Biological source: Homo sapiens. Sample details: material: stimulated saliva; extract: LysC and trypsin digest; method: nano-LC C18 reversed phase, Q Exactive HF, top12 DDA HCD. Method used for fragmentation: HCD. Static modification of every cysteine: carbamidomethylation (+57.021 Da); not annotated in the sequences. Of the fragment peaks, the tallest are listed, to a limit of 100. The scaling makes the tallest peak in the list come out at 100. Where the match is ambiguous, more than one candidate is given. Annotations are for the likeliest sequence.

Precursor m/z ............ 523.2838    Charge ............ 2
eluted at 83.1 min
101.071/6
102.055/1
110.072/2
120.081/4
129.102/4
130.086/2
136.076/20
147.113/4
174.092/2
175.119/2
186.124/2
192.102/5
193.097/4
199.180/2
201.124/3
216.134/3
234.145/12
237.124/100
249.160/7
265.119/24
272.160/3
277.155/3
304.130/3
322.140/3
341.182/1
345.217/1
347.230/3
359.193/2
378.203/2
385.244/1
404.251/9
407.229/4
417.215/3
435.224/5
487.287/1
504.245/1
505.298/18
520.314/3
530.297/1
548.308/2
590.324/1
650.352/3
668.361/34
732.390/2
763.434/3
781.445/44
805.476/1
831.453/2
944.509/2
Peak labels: 147.113 (y1); 234.145 (y2); 347.230 (y3); 404.251 (y4); 505.298 (y5); 668.361 (y6); 781.445 (y7); 944.509 (y8); 265.119 (b2); 378.203 (b3); 129.102 (y1-H2O); 130.086 (y1-NH3); 216.134 (y2-H2O); 487.287 (y5-H2O); 650.352 (y6-H2O); 763.434 (y7-H2O); 237.124 (a2); 201.124 (LS internal); 249.160 (YI-CO internal); 272.160 (TGL internal); 277.155 (YI internal); 304.130 (YTG-H2O internal); 322.140 (YTG internal); 359.193 (TGLS internal); 435.224 (IYTG internal); 136.076 (imm. Y)
Proposed sequence: TYIYTGLSK
Assignment confidence: 0.99
Alternatives: none in contention
Modified residues: none | Error: +3.7 ppm | Matched intensity: 85% | Source protein: Zinc-alpha-2-glycoprotein (AZGP1, P25311) | Organism: Homo sapiens | Order not shown by the fragments: none